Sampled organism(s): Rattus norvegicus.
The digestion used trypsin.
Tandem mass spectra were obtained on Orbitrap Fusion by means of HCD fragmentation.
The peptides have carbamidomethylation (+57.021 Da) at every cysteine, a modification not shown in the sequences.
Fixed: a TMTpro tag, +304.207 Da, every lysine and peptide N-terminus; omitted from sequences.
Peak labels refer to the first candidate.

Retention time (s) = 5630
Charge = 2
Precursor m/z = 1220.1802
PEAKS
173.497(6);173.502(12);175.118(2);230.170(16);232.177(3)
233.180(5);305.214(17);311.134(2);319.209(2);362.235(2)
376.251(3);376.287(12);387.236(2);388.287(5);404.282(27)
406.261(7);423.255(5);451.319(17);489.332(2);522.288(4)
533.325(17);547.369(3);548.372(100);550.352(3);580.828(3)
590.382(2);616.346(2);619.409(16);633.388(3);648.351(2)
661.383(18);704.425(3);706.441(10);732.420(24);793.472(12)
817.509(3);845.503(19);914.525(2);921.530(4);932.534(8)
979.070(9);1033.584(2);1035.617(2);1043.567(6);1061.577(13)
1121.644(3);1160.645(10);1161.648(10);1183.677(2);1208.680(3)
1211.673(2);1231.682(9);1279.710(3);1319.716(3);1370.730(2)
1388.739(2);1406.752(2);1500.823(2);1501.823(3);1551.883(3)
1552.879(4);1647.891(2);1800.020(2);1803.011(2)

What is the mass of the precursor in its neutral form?
Evaluating 2 × (m/z − 1.00728) gives 2438.346 Da.

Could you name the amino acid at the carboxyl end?
Lysine, i.e. K.

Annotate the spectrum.
451.319: y(1)
548.372: y(2)
619.409: y(3)
706.441: y(4)
793.472: y(5)
921.530: y(6)
1121.644: y(8)
1208.680: y(9)
1279.710: y(10)
404.282: b(1)
533.325: b(2)
661.383: b(3)
732.420: b(4)
845.503: b(5)
932.534: b(6)
1061.577: b(7)
1160.645: b(8)
1231.682: b(9)
914.525: b(6)-H2O
1043.567: b(7)-H2O
1500.823: b(12)-H2O
376.287: a(1)
633.388: a(3)
704.425: a(4)
817.509: a(5)
1033.584: a(7)
1211.673: precursor-NH3^2+
305.214: cleaved tag
1161.648: b(8) M+1
1501.823: b(12)-H2O M+1

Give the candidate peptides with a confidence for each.
  VEQALSEVASSLQSSAPK (99%)